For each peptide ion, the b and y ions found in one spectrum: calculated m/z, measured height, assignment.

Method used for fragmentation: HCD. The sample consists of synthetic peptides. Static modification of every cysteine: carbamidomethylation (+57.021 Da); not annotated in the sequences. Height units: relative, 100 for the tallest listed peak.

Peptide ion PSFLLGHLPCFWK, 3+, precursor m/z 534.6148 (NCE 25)
147.113 7 y1
185.092 20 b2
332.160 7 b3
333.192 4 y2
369.176 14 y5++
376.708 68 b7++
425.718 6 y6++
433.250 42 b8++
445.245 5 b4
480.261 3 y3
494.247 7 y7++
522.758 15 y8++
558.329 2 b5
561.792 3 b10++
579.300 22 y9++
615.350 6 b6
635.326 2 b11++
635.842 18 y10++
640.291 2 y4
709.376 61 y11++
728.366 1 b12++
737.344 100 y5
752.409 25 b7
752.892 86 y12++
850.428 19 y6
865.493 4 b8
987.487 1 y7
1044.508 7 y8
1157.592 1 y9
1269.645 3 b11

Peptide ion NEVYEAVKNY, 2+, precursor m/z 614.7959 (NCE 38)
182.081 9 y1
244.093 100 b2
296.124 13 y2
343.161 40 b3
424.219 35 y3
523.287 5 y4
594.325 4 y5
635.267 1 b5
723.367 3 y6
886.430 3 y7
985.499 1 y8

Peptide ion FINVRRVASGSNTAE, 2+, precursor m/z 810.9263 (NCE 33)
148.060 32 y1
219.098 32 y2
261.160 39 b2
320.145 14 y3
375.203 30 b3
434.188 7 y4
443.275 6 b7++
478.793 12 b8++
522.309 15 b9++
550.820 10 b10++
574.294 5 y11++
594.336 8 b11++
623.829 22 y12++
630.372 16 b5
651.357 41 b12++
665.274 8 y7
680.850 17 y13++
701.881 49 b13++
736.311 11 y8
737.392 100 y14++
737.400 100 b14++
786.473 11 b6
885.542 9 b7
956.579 5 b8
991.480 20 y10

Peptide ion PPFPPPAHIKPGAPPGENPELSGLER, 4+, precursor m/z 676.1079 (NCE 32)
175.119 41 y1
195.113 14 b2
304.162 7 y2
342.181 29 b3
421.221 32 b8++
439.234 16 b4
450.743 100 y8++
468.931 29 b14+++
474.267 33 y4
477.763 10 b9++
507.764 6 y9++
520.289 14 b16+++
541.811 11 b10++
561.299 81 y5
563.303 26 b17+++
601.318 25 b18+++
633.669 8 b19+++
654.367 46 b13++
674.383 96 y6
676.683 22 b20+++
690.364 11 y20+++
697.849 15 y13++
702.893 17 b14++
704.377 18 b7
714.377 6 b21+++
779.930 14 b16++
787.417 6 y23+++
803.426 46 y7
810.405 7 y16++
836.440 7 y24+++
841.436 20 b8
844.451 41 b17++
900.479 95 y8
901.473 94 b18++
954.520 12 b9
1014.521 13 b20++
1014.521 13 y9
1307.726 8 b13

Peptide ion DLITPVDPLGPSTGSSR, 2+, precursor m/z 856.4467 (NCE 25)
175.119 1 y1
229.118 24 b2
262.151 1 y2
342.202 30 b3
349.183 1 y3
406.204 3 y4
443.250 50 b4
479.751 3 y10++
507.252 1 y5
537.265 4 y11++
540.303 2 b5
586.799 1 y12++
594.284 1 y6
635.325 100 y13++
639.371 3 b6
685.849 67 y14++
691.337 10 y7
742.391 5 y15++
748.358 16 y8
754.398 4 b7
798.933 1 y16++
851.451 1 b8
861.442 2 y9
958.495 41 y10
964.535 3 b9
1021.556 2 b10
1073.522 14 y11
1172.591 3 y12
1205.641 1 b12
1269.643 69 y13
1306.689 1 b13
1370.691 16 y14
1450.742 1 b15
1483.775 1 y15

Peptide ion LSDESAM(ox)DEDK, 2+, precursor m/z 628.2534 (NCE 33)
147.113 12 y1
201.123 69 b2
262.140 20 y2
316.150 30 b3
391.182 12 y3
445.193 7 b4
506.209 25 y4
653.245 28 y5
724.282 40 y6
811.314 88 y7
940.356 38 y8
1055.383 100 y9
1142.415 96 y10

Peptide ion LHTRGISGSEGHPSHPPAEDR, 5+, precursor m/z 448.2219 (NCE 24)
175.119 5 y1
251.150 12 b2
294.143 7 y5++
335.830 4 y9+++
342.669 100 y6++
400.523 14 y11+++
411.199 4 y7++
411.543 28 b12+++
490.226 6 y4
503.241 54 y9++
518.590 37 b15+++
519.770 9 b10++
520.566 8 y15+++
548.281 15 b11++
587.278 18 y5
684.331 7 y6
708.853 5 b14++

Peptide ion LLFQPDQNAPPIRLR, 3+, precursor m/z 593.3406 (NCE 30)
175.119 3 y1
227.175 16 b2
374.244 2 b3
376.250 2 y6++
411.769 1 y7++
468.791 1 y8++
502.302 1 b4
532.820 20 y9++
590.333 4 y10++
638.860 100 y11++
702.889 18 y12++
751.494 1 y6
776.423 64 y13++
832.965 8 y14++